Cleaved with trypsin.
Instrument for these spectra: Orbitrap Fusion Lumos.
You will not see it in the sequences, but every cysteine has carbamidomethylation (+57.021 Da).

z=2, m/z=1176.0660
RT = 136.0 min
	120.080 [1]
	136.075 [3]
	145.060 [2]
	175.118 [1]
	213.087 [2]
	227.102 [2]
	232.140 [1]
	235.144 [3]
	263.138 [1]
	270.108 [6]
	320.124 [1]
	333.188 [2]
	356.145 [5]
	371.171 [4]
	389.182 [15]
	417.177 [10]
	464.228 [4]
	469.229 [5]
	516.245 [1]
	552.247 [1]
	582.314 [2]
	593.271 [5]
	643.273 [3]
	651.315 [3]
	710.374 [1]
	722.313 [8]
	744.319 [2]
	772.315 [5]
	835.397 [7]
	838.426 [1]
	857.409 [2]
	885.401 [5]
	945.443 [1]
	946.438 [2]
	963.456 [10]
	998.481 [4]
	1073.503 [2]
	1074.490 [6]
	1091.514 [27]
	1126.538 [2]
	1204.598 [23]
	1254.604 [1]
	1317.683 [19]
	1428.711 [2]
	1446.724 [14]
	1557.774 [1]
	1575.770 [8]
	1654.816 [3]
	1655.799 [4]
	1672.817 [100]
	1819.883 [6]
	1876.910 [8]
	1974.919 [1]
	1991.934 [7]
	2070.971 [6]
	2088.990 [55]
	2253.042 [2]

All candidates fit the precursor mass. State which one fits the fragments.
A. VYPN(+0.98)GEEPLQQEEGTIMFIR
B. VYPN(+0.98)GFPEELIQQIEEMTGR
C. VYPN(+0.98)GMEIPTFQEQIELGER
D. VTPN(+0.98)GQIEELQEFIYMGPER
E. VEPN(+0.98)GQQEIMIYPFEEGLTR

Selected: B, VYPN(+0.98)GFPEELIQQIEEMTGR.

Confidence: firm
Ion assignments: 120.080 is imm(F); 136.075 is imm(Y); 175.118 is y1+; 213.087 is int(PN(+0.98)); 227.102 is int(PE); 232.140 is y2+; 235.144 is a2+; 263.138 is b2+; 270.108 is int(PN(+0.98)G); 320.124 is int(N(+0.98)GF); 333.188 is y3+; 356.145 is int(PEE); 417.177 is int(PN(+0.98)GF); 464.228 is y4+; 469.229 is int(PEEL); 582.314 is int(PEELI); 593.271 is y5+; 643.273 is int(PN(+0.98)GFPE); 710.374 is int(PEELIQ); 722.313 is y6+; 835.397 is y7+; 945.443 is y8-H2O+; 946.438 is y8-NH3+; 963.456 is y8+; 1073.503 is y9-H2O+; 1074.490 is y9-NH3+; 1091.514 is y9+; 1126.538 is y19++; 1204.598 is y10+; 1317.683 is y11+; 1428.711 is y12-H2O+; 1446.724 is y12+; 1575.770 is y13+; 1654.816 is y14-H2O+; 1655.799 is y14-NH3+; 1672.817 is y14+; 1819.883 is y15+; 1876.910 is y16+; 1974.919 is y17-NH3+; 1991.934 is y17+; 2070.971 is y18-H2O+; 2088.990 is y18+